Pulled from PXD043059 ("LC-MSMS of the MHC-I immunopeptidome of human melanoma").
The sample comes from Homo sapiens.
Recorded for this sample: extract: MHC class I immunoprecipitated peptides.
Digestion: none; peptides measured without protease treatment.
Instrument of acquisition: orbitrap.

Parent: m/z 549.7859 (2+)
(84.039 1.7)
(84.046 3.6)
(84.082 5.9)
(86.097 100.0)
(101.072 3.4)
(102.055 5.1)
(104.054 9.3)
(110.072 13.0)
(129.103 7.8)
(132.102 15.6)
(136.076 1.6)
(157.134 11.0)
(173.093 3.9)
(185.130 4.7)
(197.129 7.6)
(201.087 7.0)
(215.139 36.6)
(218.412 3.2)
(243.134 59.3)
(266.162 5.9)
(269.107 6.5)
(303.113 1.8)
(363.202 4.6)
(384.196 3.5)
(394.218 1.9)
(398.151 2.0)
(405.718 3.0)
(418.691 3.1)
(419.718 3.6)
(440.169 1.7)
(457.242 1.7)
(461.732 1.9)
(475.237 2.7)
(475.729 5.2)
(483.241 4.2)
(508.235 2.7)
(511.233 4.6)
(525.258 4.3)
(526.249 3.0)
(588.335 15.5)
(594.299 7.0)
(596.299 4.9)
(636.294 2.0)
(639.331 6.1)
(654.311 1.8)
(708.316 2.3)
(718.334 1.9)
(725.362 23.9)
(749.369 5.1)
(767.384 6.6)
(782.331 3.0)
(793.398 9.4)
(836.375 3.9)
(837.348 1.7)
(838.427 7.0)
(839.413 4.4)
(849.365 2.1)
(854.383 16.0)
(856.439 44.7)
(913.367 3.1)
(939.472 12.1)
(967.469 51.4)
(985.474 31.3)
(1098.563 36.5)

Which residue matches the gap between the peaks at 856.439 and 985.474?
A difference of 129.035 is observed; it matches glutamate (E), residue mass 129.043.

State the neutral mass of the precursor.
Taking the proton mass 1.00728 off the m/z and then multiplying by 2 gives 1097.557 Da.

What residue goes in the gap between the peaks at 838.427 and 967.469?
A gap of 129.042 fits glutamate (E), residue mass 129.043.

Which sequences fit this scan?
IEMHKQAEI
Estimated probability: 0.99

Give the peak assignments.
86.097 -> imm. L/I; 243.134 -> b2; 967.469 -> b8; 856.439 -> y7; 215.139 -> a2; 1098.563 -> precursor; 985.474 -> y8; 132.102 -> y1; 588.335 -> y5; 110.072 -> imm. H; 939.472 -> a8; 104.054 -> imm. M; 201.087 -> int(AE); 838.427 -> b7; 767.384 -> b6; 269.107 -> int(MH); 639.331 -> b5; 84.082 -> imm. K-NH3; 266.162 -> int(HK); 475.729 -> b8-NH3(2+); 102.055 -> imm. E; 749.369 -> b6-H2O; 511.233 -> b4; 363.202 -> y6(2+); 839.413 -> y7-NH3; 525.258 -> int(MHKQ); 483.241 -> a4; 173.093 -> int(AE-CO); 84.046 -> imm. E-H2O; 419.718 -> b7(2+); 384.196 -> b6(2+); 101.072 -> imm. Q; 526.249 -> int(EMHK); 475.237 -> b8-H2O(2+); 398.151 -> int(EMH); 394.218 -> int(HKQ); 457.242 -> int(KQAE)

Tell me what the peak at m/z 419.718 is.
m/z 419.718: b7(2+), the first 7 residues (IEMHKQA), charge 2+.

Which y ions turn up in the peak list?
y1, y5, y6, y7 and y8.

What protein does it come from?
Transducin-like enhancer protein 2 (TLE2, Q04725), residues 72 to 80 (shared; other genes: 2).